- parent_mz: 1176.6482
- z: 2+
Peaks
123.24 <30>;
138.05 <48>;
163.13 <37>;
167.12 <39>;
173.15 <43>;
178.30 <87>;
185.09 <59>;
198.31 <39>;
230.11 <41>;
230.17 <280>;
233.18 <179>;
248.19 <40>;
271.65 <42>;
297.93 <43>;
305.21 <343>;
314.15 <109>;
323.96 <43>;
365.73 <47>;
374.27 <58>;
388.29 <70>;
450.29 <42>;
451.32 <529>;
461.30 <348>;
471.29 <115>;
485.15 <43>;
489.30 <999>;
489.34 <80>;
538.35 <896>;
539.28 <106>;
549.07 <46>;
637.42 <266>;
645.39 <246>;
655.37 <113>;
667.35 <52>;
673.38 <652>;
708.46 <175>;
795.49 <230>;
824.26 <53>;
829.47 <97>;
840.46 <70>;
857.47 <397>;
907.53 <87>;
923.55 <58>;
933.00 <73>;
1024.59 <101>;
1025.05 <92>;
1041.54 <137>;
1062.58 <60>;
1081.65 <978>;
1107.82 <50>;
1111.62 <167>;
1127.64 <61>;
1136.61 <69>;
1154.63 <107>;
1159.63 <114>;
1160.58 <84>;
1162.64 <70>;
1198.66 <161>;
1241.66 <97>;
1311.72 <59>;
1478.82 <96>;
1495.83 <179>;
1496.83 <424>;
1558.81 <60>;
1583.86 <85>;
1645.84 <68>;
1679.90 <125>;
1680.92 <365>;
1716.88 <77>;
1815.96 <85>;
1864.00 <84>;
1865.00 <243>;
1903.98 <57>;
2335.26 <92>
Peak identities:
  185.09 internal-SP
  230.11 internal-TQ
  305.21 whole tag
  374.27 a1
  451.32 y1
  461.30 a2
  471.29 b2-H2O
  489.30 b2
  538.35 y2
  637.42 y3
  645.39 a4
  655.37 b4-H2O
  673.38 b4
  708.46 y4
  795.49 y5
  829.47 a6
  840.46 y14(2+)
  857.47 b6
  923.55 y6
  1024.59 y7
  1041.54 b8
  1111.62 y8
  1154.63 b9
  1198.66 y9
  1241.66 b10
  1495.83 y12
  1679.90 y14
  1864.00 y16
Top candidate: [TMTpro]-PSPSPSPSLSSTQSAVSK[TMTpro] (prob. 0.99)
Molecular formula: C89[13C]14H172N22[15N]4O35 | Calculated mass: 2351.2829 Da | Precursor mass error: -0.5 ppm | Share of listed intensity explained: 58% | Organism: Mus musculus | Precursor neutral mass: 2351.282 Da

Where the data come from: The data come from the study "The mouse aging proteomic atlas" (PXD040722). The sample was obtained from Mus musculus. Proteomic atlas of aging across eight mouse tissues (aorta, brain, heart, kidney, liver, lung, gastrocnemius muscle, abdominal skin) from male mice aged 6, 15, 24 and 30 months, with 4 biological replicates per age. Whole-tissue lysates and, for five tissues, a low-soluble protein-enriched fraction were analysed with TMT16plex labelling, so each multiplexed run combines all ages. Proteolytic enzyme: trypsin. Instrument for these spectra: Orbitrap Fusion Lumos.